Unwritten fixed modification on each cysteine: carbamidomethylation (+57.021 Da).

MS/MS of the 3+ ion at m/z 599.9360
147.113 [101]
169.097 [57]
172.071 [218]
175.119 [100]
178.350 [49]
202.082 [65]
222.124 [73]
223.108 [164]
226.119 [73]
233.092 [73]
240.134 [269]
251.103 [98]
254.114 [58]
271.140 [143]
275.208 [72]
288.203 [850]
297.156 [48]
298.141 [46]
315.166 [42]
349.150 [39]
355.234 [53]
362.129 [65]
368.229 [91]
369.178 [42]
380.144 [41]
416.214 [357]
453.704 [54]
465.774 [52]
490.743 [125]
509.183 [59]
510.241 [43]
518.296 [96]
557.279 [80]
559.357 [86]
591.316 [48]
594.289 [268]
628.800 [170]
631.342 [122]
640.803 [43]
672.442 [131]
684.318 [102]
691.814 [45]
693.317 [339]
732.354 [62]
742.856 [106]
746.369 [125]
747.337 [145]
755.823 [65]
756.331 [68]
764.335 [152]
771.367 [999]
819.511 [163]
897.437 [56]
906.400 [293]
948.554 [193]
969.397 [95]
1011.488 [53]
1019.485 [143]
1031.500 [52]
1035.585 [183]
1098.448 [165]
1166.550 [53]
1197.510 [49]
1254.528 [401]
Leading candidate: NGVCSNFLCDSKPGDK - 0.99
Modified residues: only the fixed ones
Error: +2.2 ppm
Bond coverage: 11 of 15
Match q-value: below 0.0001
Order not fixed by the main ion series: N1-G2, S11-K12, P13-D15
Fragment ions: 147.11 is y1; 172.07 is b2; 254.11 is b3-NH3; 271.14 is b3; 349.15 is SNF internal; 416.21 is y4; 453.70 is y8^2+; 509.18 is CSNF internal; 510.24 is y9^2+; 631.34 is y6; 640.80 is y11^2+; 684.32 is y12^2+; 746.37 is y7; 755.82 is y13-NH3^2+; 756.33 is y13-NH3^2+ iso1; 764.34 is y13^2+; 906.40 is y8; 1019.49 is y9; 1166.55 is y10
Probable co-eluting peptide: YSEFLNAVKK [z=2] - 251.10 is b2; 275.21 is y2; 380.14 is b3; 559.36 is y5; 672.44 is y6; 819.51 is y7; 948.55 is y8; 1035.59 is y9

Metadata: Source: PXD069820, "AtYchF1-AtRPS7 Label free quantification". The material is from Arabidopsis thaliana. The sample: material: whole seedlings; time: 11 days old. Proteolysis was carried out with trypsin. Mass spectrometer: Orbitrap Fusion Lumos. Fragmentation method: HCD.